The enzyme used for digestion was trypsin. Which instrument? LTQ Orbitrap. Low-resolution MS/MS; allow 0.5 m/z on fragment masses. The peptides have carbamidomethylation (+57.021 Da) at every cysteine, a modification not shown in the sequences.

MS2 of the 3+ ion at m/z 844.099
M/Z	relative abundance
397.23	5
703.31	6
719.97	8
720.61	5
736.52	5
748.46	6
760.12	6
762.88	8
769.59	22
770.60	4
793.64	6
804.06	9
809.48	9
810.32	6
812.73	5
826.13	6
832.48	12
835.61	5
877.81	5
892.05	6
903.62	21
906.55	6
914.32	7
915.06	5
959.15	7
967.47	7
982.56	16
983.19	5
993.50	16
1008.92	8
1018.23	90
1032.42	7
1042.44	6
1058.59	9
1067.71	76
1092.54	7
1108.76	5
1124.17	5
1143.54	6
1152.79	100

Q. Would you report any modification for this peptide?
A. None.

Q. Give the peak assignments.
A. 703.31 is y7+, 832.48 is y8+ +E, 1032.42 is y10+ +SI, 903.62 is y16++, 967.47 is y17++ +Q, 1018.23 is y18++ +T, 1067.71 is y19++ +V, 1124.17 is y20++ +L, 1152.79 is y21++ +G, 397.23 is b4+, 793.64 is b14++, 1108.76 is b20++, 1058.59 is y19-H2O++, 762.88 is y21-H2O+++, 809.48 is y14++ or b8-NH3+

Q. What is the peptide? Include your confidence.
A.
- LLGLVTQTSVYHWSIEGDSEPAK: 0.99

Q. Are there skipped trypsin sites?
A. It has none.

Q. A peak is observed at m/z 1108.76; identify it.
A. Ion: b20++. m/z: 1108.76. Corresponds to the first 20 residues (LLGLVTQTSVYHWSIEGDSE), charge 2+.

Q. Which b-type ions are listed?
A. b4, b14 and b20.

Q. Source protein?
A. Clathrin heavy chain 2 (Os12g0104800, Q2QYW2), residues 124 to 146 (not unique: other genes encoding it, 5).